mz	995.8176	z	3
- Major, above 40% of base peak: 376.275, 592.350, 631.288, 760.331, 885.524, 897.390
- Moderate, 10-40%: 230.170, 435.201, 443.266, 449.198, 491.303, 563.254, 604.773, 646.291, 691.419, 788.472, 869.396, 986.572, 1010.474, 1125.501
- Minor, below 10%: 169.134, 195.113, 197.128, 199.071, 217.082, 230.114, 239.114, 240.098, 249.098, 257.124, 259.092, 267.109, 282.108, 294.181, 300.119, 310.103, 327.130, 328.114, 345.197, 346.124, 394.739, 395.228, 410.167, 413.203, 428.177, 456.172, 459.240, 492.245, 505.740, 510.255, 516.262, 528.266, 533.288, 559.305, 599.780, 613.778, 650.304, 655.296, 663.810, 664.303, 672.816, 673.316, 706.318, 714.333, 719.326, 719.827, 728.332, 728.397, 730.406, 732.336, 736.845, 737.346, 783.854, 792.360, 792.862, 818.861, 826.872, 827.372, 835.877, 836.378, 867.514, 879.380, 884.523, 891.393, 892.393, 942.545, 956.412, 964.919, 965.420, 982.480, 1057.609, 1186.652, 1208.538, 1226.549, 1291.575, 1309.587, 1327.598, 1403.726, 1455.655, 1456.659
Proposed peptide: (tmt)-DNGDEHIDTTQQSEEATPPVTDK(tmt) [0.99]
Modified residues: a TMT 6/10/11-plex tag on the N-terminus and a TMT 6/10/11-plex tag on K23
Formula: C118[13C]8H199N31[15N]2O50
Intensity explained: 89%
Bond coverage: 22 of 22
From protein: Fasciclin 3, isoform C (Fas3, Q8INX7)
Organism: Drosophila melanogaster
Precursor neutral mass: 2984.431 Da
Order taken from the database: none
What each peak is:
  169.13 int. PV-CO
  195.11 int. PP
  197.13 int. PV
  199.07 int. DT-H2O
  217.08 int. DT
  230.11 int. TQ
  230.17 intact tag
  239.11 int. EH-CO
  249.10 int. EH-H2O
  257.12 int. QQ
  259.09 int. EE
  267.11 int. EH
  294.18 int. PPV
  328.11 int. SEE-H2O
  345.20 b1
  346.12 int. SEE
  376.28 y1
  394.74 y5²⁺
  395.23 int. TPPV
  413.20 int. PVTD
  443.27 y6²⁺
  449.20 b6²⁺
  459.24 b2
  491.30 y2
  505.74 b7²⁺
  510.26 int. PPVTD
  516.26 b3
  563.25 b8²⁺
  592.35 y3
  604.77 b9-H2O²⁺
  613.78 b9²⁺
  631.29 b4
  655.30 b10-H2O²⁺
  664.30 b10²⁺
  691.42 y4
  719.33 b11-H2O²⁺
  719.83 b11-H2O²⁺ M+1
  728.33 b11²⁺
  732.34 a5
  760.33 b5
  783.85 b12-NH3²⁺
  788.47 y5
  792.36 b12²⁺
  792.86 b12²⁺ M+1
  826.87 b13-H2O²⁺
  827.37 b13-H2O²⁺ M+1
  835.88 b13²⁺
  836.38 b13²⁺ M+1
  867.51 y6-H2O
  869.40 a6
  879.38 b6-H2O
  885.52 y6
  891.39 b14-H2O²⁺
  897.39 b6
  956.41 b15-NH3²⁺
  964.92 b15²⁺
  965.42 b15²⁺ M+1
  982.48 a7
  986.57 y7
  1010.47 b7
  1057.61 y8
  1125.50 b8
  1186.65 y9
  1208.54 b9-H2O
  1226.55 b9
  1309.59 b10-H2O
  1327.60 b10
  1455.66 b11
  1456.66 b11 M+1

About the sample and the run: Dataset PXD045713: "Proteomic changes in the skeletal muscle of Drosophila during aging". Origin (species): Drosophila melanogaster. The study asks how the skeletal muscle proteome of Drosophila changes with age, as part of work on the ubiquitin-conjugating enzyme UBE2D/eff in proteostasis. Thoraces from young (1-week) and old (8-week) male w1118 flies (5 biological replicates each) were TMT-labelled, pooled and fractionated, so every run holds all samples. Conditions of this sample: run type: fraction series; strain: w1118; material: thorax (skeletal muscle), male; mixed conditions: age 1 week and 8 weeks; fraction: 14. Digestion was done with trypsin. Tandem mass spectra were obtained on Orbitrap Fusion by means of HCD fragmentation.